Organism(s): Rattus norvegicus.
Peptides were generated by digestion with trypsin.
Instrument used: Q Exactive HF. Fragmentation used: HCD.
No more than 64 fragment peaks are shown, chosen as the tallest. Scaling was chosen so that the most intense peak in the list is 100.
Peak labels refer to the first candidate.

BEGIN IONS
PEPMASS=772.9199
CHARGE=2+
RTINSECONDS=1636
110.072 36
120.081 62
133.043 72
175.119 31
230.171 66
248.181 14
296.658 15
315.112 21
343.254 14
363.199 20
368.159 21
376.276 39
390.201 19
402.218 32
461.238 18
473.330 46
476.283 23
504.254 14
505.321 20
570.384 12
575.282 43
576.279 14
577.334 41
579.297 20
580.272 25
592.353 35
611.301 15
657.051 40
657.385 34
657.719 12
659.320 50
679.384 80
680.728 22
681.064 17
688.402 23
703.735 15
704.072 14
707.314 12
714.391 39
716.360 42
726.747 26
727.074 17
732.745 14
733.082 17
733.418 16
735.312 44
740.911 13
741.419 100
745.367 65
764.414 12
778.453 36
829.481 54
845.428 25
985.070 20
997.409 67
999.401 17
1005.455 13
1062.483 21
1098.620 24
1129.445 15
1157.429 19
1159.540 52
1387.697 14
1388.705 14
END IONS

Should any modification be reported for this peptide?
Yes, this peptide has a TMT 6/10/11-plex tag on the N-terminus and a TMT 6/10/11-plex tag on K9.

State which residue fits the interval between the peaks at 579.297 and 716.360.
With a residue mass of 137.059, histidine (H) matches the gap of 137.063.

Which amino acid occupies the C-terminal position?
Lysine [K].

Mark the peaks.
imm. H = 110.07, imm. F = 120.08, whole tag = 230.17, y1 = 376.28, y2 = 473.33, b8-18(2+) = 576.28, b3 = 579.30, b4 = 716.36, parent-17(2+) = 764.41, y5 = 829.48

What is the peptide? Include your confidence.
[TMT6plex]-DFSHPQMPK[TMT6plex] (98%)

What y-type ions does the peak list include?
y1, y2 and y5.

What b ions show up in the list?
b3 and b4.

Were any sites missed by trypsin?
None were missed.